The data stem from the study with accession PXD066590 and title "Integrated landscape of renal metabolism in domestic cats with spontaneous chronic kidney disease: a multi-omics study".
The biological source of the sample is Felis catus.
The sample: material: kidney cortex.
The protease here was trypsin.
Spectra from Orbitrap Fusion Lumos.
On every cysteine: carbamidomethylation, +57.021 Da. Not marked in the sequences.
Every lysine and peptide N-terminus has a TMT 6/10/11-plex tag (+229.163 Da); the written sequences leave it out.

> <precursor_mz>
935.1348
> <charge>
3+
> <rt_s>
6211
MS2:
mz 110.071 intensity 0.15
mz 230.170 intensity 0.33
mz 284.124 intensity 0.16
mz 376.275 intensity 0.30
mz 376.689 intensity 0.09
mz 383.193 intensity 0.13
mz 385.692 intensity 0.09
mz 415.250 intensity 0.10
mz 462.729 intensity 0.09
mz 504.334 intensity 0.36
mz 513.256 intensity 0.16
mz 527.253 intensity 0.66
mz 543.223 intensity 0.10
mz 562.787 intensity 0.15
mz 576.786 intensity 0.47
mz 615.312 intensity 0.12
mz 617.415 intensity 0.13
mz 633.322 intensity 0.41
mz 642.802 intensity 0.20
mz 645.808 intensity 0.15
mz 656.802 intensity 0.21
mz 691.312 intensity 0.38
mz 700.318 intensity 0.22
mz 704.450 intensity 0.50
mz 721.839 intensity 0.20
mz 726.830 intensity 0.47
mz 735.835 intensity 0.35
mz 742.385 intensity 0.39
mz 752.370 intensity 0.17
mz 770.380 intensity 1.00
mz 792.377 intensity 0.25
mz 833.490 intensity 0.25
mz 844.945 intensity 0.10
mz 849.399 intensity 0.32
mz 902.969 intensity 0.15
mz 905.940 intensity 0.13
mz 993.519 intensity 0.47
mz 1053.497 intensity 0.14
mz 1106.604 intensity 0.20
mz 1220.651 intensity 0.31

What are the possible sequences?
{"GQMSHPGEVCSALNLCESLQK": "almost certain"}

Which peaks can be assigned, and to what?
* 110.071 = imm. H
* 230.170 = intact tag
* 284.124 = internal PGE
* 376.275 = y1
* 376.689 = b5-H2O(2+)
* 383.193 = internal PGEV
* 385.692 = b5(2+)
* 415.250 = b2
* 462.729 = b7(2+)
* 504.334 = y2
* 527.253 = b8(2+)
* 543.223 = internal PGEVC
* 576.786 = b9(2+)
* 615.312 = b4-H2O
* 617.415 = y3
* 633.322 = b4
* 656.802 = b10(2+)
* 691.312 = b11-H2O(2+)
* 700.318 = b11(2+)
* 704.450 = y4
* 726.830 = b12-H2O(2+)
* 735.835 = b12(2+)
* 742.385 = a5
* 752.370 = b5-H2O
* 770.380 = b5
* 792.377 = b13(2+)
* 833.490 = y5
* 849.399 = b14(2+)
* 905.940 = b15(2+)
* 993.519 = y6
* 1053.497 = b8
* 1106.604 = y7
* 1220.651 = y8